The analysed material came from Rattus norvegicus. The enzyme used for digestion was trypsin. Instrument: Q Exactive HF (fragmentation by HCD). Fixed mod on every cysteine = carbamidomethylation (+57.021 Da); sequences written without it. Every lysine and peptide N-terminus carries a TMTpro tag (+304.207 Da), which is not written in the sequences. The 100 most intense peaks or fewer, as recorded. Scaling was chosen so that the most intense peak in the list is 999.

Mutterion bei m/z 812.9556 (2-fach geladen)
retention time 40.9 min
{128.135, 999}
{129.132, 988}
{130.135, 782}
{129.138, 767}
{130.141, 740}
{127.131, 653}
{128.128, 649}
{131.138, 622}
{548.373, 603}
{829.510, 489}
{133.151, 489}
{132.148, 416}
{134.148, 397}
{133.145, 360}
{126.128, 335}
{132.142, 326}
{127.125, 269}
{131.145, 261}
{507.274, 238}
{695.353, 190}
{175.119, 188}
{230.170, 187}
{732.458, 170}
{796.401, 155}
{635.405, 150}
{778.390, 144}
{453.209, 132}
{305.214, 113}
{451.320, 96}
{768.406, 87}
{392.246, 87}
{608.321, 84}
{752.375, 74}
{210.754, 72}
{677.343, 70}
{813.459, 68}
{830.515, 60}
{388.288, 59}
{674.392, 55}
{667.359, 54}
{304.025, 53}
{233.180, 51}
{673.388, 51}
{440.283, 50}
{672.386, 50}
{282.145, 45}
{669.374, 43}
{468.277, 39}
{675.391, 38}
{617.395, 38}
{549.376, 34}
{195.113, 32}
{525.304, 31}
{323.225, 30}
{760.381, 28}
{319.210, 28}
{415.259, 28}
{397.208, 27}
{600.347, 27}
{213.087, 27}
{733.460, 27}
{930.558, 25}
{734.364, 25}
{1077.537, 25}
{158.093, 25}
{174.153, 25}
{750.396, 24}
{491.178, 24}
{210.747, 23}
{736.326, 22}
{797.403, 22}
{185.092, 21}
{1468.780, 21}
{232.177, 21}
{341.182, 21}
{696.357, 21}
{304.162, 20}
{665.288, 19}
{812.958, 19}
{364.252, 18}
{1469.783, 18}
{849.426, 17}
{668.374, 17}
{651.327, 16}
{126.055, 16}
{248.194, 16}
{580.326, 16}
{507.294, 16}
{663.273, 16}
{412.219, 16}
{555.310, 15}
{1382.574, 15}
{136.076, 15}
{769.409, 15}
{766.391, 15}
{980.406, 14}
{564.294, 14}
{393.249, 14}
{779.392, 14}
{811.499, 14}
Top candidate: SDTSTPPSPK
Certainty: 99%
Elemental formula: C58[13C]14H119N13[15N]4O24
Theoretical neutral mass: 1623.8965 Da
Precursor error: +0.1 ppm
Protein: Calnexin (Canx, P35565)
Protein positions: 49-58
Taxon: Rattus norvegicus
Measured neutral mass: 1623.897 Da
Order not fixed by the main ion series: none
Peak labels:
reporter ion: 126.128
reporter ion: 127.125
reporter ion: 127.131
reporter ion: 128.128
reporter ion: 128.135
reporter ion: 129.132
reporter ion: 129.138
reporter ion: 130.135
reporter ion: 130.141
reporter ion: 131.138
reporter ion: 131.145
reporter ion: 132.142
reporter ion: 132.148
reporter ion: 133.145
reporter ion: 133.151
reporter ion: 134.148
internal PS: 185.092
internal PP: 195.113
internal PPS: 282.145
whole tag: 305.214
a1: 364.252
b1: 392.246
b1 13C: 393.249
y5²⁺: 415.259
y1: 451.320
b2: 507.274
y2: 548.373
y2 13C: 549.376
a3: 580.326
b3: 608.321
y3-H2O: 617.395
y3: 635.405
a4: 667.359
b4-H2O: 677.343
b4: 695.353
b4 13C: 696.357
y4: 732.458
y4 13C: 733.460
a5: 768.406
a5 13C: 769.409
b5-H2O: 778.390
b5-H2O 13C: 779.392
b5: 796.401
b5 13C: 797.403
p²⁺: 812.958
y5: 829.510
y5 13C: 830.515
y6: 930.558
b8: 1077.537